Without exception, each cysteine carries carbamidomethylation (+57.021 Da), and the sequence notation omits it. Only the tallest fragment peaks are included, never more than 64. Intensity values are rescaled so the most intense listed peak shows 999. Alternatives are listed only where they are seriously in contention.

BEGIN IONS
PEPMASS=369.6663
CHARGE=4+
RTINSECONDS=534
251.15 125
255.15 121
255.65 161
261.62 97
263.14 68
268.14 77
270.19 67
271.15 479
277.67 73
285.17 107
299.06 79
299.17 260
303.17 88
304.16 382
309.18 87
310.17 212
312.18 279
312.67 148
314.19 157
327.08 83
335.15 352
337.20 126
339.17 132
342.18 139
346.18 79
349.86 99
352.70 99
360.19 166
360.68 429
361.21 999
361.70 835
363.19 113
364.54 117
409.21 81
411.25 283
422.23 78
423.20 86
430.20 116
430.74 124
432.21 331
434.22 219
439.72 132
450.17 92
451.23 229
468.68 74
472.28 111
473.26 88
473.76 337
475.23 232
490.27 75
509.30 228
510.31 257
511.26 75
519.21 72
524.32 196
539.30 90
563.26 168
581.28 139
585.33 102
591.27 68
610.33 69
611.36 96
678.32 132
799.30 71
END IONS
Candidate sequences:
* RGGAPTHADYDCR, very high
Modified residues: only the fixed ones; Chemical formula: C59H90N22O21S; Monoisotopic mass: 1474.6372 Da; Precursor error: -0.7 ppm; Matched intensity: 16%; Cleavages seen: 8 of 12; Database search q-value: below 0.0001
Labelled peaks:
* 271.15 = b3
* 314.19 = a4
* 335.15 = y2
* 342.18 = b4
* 423.20 = b9-H2O++
* 432.21 = b9++
* 450.17 = y3
* 468.68 = y7++
* 519.21 = y8++
* 799.30 = y6

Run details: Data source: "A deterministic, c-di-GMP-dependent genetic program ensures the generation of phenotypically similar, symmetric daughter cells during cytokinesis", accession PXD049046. Organism: Myxococcus xanthus. Sample details: material: cells; treatment: biotin 100 µM and cephalexin 35 µg/ml; time: 4 h; medium: 1% CTT liquid medium; extract: streptavidin enrichment of biotinylated proteins, on-bead tryptic digest. The proteins had been digested by trypsin. Mass spectrometer: Orbitrap Exploris 480. Fragmentation method: HCD.